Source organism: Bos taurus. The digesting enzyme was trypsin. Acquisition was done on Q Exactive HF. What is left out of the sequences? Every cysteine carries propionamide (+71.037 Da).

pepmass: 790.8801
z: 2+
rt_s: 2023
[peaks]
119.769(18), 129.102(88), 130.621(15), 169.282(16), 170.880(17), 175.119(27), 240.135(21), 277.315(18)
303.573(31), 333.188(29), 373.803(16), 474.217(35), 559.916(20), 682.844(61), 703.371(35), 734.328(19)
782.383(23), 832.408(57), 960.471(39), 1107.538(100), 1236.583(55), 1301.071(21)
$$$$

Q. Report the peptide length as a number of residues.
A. 13 residues.

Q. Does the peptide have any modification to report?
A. No, none to report.

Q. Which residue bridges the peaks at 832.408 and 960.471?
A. The step is 128.063; glutamine (Q) has residue mass 128.059 and matches it.

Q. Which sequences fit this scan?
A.
1. SEKEFQEQLESAR: 0.99

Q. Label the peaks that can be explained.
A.
mz,ion
175.119,y1+
333.188,y3+
474.217,b4+
682.844,y11++
703.371,y6+
832.408,y7+
960.471,y8+
1107.538,y9+
1236.583,y10+

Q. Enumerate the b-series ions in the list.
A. b4.

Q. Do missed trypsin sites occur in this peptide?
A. Missed after K3; count 1.